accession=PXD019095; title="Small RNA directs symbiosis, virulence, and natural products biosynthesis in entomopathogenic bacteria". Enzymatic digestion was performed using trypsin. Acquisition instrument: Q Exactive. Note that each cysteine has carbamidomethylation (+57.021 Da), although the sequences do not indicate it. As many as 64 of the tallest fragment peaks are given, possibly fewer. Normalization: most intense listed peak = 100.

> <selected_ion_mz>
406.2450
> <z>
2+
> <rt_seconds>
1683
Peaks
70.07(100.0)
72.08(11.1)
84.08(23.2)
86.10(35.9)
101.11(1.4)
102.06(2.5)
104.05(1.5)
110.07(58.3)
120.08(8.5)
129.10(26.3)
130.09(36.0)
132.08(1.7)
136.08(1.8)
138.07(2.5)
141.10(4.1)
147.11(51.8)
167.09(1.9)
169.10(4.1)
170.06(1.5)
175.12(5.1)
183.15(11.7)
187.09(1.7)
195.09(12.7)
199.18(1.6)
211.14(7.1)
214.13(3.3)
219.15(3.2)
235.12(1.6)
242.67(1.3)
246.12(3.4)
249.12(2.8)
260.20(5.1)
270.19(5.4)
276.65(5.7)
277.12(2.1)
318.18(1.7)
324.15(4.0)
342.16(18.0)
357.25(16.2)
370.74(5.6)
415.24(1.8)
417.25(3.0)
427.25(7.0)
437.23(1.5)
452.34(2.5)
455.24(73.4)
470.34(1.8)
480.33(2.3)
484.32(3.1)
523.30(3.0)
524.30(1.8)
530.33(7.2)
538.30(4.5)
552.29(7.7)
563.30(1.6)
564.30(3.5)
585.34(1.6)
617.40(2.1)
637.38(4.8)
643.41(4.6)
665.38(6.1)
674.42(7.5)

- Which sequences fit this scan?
  HGFLPIK, almost certain

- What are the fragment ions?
  70.07 = P immonium, 84.08 = K-NH3 immonium, 86.10 = L/I immonium, 101.11 = K immonium, 110.07 = H immonium, 120.08 = F immonium, 129.10 = y1-H2O, 130.09 = y1-NH3, 147.11 = y1, 167.09 = a2, 183.15 = int LP-CO, 195.09 = b2, 211.14 = int LP, 260.20 = y2, 276.65 = b5²⁺, 318.18 = int GFL, 324.15 = b3-H2O, 342.16 = b3, 357.25 = y3, 415.24 = int GFLP, 427.25 = a4, 437.23 = b4-H2O, 455.24 = b4, 470.34 = y4, 524.30 = a5, 552.29 = b5, 617.40 = y5, 637.38 = a6, 665.38 = b6, 674.42 = y6